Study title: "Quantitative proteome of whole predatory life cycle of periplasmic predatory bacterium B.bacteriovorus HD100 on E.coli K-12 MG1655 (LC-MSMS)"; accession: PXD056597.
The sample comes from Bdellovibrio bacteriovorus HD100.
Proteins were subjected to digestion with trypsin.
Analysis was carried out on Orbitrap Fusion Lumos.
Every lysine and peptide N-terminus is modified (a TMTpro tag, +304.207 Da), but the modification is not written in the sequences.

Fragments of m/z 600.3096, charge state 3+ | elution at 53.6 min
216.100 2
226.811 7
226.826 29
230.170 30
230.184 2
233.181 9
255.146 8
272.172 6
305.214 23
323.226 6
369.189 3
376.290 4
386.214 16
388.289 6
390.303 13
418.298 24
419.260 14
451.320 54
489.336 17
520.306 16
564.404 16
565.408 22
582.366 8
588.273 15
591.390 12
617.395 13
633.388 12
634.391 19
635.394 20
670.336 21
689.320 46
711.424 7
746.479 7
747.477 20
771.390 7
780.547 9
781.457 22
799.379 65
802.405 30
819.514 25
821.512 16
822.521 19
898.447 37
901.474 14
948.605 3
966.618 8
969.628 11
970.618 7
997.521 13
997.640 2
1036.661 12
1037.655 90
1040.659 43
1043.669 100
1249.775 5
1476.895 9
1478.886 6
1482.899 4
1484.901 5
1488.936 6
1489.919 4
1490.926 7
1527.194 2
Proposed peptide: YSDEVVITSDNPR [0.99]
Molecular formula: C71[13C]7H124N18[15N]2O28
Precursor error: +0.0 ppm
Share of listed intensity explained: 27%
Protein match: UDP-N-acetylmuramoyl-L-alanyl-D-glutamate--2,6-diaminopimelate ligase (murE, Q6MIF4)
Organism: Bdellovibrio bacteriovorus
Measured neutral mass: 1797.907 Da
Matched peaks:
216.100 2 unassigned
226.811 7 unassigned
226.826 29 unassigned
230.170 30 unassigned
230.184 2 unassigned
233.181 9 unassigned
255.146 8 y2-NH3+
272.172 6 y2+
305.214 23 whole tag
323.226 6 unassigned
369.189 3 y3-NH3+
376.290 4 unassigned
386.214 16 y3+
388.289 6 unassigned
390.303 13 unassigned
418.298 24 unassigned
419.260 14 unassigned
451.320 54 unassigned
489.336 17 unassigned
520.306 16 unassigned
564.404 16 unassigned
565.408 22 unassigned
582.366 8 unassigned
588.273 15 y5+
591.390 12 unassigned
617.395 13 unassigned
633.388 12 unassigned
634.391 19 unassigned
635.394 20 unassigned
670.336 21 b3+
689.320 46 y6+
711.424 7 unassigned
746.479 7 unassigned
747.477 20 unassigned
771.390 7 a4+
780.547 9 unassigned
781.457 22 unassigned
799.379 65 b4+
802.405 30 y7+
819.514 25 unassigned
821.512 16 unassigned
822.521 19 unassigned
898.447 37 b5+
901.474 14 y8+
948.605 3 unassigned
966.618 8 unassigned
969.628 11 unassigned
970.618 7 unassigned
997.521 13 b6+
997.640 2 unassigned
1036.661 12 unassigned
1037.655 90 unassigned
1040.659 43 unassigned
1043.669 100 unassigned
1249.775 5 unassigned
1476.895 9 unassigned
1478.886 6 unassigned
1482.899 4 unassigned
1484.901 5 unassigned
1488.936 6 unassigned
1489.919 4 unassigned
1490.926 7 unassigned
1527.194 2 unassigned